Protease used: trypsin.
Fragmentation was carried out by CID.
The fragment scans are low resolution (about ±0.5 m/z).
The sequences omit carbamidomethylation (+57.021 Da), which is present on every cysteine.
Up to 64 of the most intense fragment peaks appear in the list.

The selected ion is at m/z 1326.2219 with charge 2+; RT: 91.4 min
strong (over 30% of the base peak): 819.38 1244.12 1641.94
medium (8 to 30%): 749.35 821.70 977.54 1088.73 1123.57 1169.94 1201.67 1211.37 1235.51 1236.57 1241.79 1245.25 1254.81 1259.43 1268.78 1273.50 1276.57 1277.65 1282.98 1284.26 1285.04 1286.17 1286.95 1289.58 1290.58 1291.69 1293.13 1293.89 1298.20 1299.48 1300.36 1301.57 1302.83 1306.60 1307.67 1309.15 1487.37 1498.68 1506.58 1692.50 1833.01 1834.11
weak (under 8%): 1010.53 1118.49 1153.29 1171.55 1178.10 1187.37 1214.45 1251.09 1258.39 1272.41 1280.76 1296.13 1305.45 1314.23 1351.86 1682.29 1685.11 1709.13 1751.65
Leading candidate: ISTPEAQLGLPELTLGVIPGFGGTQR, low, 60%
Measured neutral mass: 2650.429 Da
Identified fragments: y8 819.38, y16++ 821.70, b10 1010.53, y11 1088.73, y12 1201.67, y13 1302.83, y16 1641.94, b18 1833.01, b18 isotope 1834.11